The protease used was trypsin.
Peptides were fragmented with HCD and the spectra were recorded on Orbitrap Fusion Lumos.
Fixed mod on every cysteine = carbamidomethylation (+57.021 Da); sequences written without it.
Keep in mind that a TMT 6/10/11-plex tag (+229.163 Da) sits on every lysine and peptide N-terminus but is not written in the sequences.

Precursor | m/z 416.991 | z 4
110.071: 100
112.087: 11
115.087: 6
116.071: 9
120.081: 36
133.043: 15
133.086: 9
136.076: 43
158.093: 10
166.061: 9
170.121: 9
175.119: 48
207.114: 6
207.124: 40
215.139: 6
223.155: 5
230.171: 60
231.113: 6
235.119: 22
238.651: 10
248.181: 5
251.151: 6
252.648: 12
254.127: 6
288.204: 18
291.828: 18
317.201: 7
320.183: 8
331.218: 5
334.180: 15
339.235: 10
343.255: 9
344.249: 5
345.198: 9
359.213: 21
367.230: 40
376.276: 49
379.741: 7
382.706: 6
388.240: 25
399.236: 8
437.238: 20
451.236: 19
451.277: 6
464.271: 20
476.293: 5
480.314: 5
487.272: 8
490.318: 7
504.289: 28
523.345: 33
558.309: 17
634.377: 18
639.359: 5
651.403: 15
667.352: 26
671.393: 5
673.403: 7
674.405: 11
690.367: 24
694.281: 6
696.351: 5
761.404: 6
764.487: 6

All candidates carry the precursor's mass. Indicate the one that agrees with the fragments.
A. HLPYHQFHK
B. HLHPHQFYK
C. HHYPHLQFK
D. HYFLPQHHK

Answer: C
How many b and y ions match? 3 for A, 3 for B, 12 for C and 2 for D.

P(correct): 99%
Peak labels: 110.071 imm(H), 120.081 imm(F), 136.076 imm(Y), 207.124 int. PH-CO, 223.155 int. HL-CO, 230.171 tag ion, 235.119 int. PH, 251.151 int. HL, 252.648 b2^2, 334.180 b3^2, 339.235 a1, 367.230 b1, 376.276 y1, 382.706 b4^2, 451.236 b5^2, 451.277 y5^2, 476.293 a2, 504.289 b2, 523.345 y2, 634.377 y3-NH3, 639.359 a3, 651.403 y3, 667.352 b3, 764.487 y4